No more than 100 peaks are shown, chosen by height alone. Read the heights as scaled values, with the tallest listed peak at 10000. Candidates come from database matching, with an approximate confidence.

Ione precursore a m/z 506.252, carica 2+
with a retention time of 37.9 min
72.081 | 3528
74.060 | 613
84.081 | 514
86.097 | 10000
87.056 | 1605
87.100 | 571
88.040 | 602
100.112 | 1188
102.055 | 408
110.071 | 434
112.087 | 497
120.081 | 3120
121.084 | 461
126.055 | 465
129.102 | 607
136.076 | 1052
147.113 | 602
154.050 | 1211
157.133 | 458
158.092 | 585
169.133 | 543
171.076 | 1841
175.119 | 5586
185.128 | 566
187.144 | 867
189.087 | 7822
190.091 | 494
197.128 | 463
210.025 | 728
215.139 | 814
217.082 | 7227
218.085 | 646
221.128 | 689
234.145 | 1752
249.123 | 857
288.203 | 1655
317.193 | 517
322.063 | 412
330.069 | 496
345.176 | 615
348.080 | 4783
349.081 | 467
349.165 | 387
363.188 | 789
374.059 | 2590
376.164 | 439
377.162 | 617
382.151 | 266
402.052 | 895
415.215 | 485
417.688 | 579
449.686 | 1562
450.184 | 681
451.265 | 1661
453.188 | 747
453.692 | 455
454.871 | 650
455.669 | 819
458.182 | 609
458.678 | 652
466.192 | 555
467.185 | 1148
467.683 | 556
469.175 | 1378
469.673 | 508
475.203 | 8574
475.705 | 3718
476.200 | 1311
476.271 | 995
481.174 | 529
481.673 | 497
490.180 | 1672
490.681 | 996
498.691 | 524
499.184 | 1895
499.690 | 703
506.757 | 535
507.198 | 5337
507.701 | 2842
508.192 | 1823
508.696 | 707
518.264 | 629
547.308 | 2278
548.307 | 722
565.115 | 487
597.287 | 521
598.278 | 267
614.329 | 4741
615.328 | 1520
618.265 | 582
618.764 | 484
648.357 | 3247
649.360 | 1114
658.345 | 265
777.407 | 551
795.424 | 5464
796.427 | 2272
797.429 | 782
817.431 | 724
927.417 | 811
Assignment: SEFTALESK
Est. probability: 99%
Formula: C44H70N10O17
Intensity explained: 36%
Backbone bonds with an ion: 7 of 8
Protein match: Phycobiliprotein ApcE (apcE, Q55544)
Species: Synechocystis sp.
Precursor neutral mass: 1010.489 Da
Residues whose order the peaks leave open: S1-E2
Ion assignments: 74.060 = imm T | 84.081 = imm K-NH3 | 86.097 = imm L/I | 87.100 = imm L/I 13C | 102.055 = imm E | 120.081 = imm F | 121.084 = imm F 13C | 129.102 = y1-H2O+ | 147.113 = y1+ | 189.087 = a2+ | 190.091 = a2+ 13C | 217.082 = b2+ | 218.085 = b2+ 13C | 234.145 = y2+ | 345.176 = y3-H2O+ | 363.188 = y3+ | 476.271 = y4+ | 547.308 = y5+ | 548.307 = y5+ 13C | 648.357 = y6+ | 649.360 = y6+ 13C | 777.407 = y7-H2O+ | 795.424 = y7+ | 796.427 = y7+ 13C | 797.429 = y7+ 13C2

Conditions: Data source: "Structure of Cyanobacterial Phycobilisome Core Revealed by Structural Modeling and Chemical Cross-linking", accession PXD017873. The sample was taken from Synechocystis sp. PCC 6803 substr. GT-S. The study aims to model the structure of the cyanobacterial phycobilisome core and its coupling to the photosystems. Isolated phycobilisome core preparations were cross-linked with an isotope-coded cross-linker, and the cross-links were identified by mass spectrometry. The cross-link restraints were combined with homology modeling. The sample: treatment: BS3 chemical cross-linking. Protease: trypsin. Measured on Q Exactive HF.